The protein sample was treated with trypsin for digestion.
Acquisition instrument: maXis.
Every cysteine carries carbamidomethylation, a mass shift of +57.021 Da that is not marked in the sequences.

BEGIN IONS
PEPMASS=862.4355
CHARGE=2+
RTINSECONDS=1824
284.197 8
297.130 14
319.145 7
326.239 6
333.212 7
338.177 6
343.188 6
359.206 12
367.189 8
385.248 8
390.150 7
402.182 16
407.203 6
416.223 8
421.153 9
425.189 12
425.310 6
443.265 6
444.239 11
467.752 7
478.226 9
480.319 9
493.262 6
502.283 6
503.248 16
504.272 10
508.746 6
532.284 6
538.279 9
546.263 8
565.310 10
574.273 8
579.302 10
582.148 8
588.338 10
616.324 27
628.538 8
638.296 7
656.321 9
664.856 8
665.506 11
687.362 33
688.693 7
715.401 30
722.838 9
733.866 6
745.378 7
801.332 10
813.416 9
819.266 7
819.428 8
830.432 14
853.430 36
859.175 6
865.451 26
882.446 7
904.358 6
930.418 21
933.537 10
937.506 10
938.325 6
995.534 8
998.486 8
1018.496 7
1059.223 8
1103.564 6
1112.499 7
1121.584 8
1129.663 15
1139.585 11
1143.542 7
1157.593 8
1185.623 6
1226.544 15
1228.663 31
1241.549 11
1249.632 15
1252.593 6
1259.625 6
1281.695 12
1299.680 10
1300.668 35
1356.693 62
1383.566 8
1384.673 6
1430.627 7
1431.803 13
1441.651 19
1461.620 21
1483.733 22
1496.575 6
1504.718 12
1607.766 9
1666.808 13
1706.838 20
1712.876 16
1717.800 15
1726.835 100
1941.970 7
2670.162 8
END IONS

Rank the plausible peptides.
- AVLTIDEKGTEAAGAMF (very high)

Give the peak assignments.
284.197 (b_3); 297.130 (y_2); 385.248 (b_4); 425.189 (y_4); 480.319 (b_5-H2O); 579.302 (b_11++); 853.430 (prec-H2O++); 1139.585 (b_11-H2O); 1157.593 (b_11); 1226.544 (y_12); 1228.663 (b_12); 1299.680 (b_13); 1356.693 (b_14)

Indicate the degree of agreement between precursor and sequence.
Since the calculated m/z is 862.4322, the error works out to +3.8 ppm.

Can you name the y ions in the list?
y2, y4 and y12.

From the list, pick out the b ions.
b3, b4, b11, b12, b13 and b14.

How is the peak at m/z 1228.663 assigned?
The signal at m/z 1228.663 corresponds to b_12, namely the first 12 residues (AVLTIDEKGTEA), charge 1+.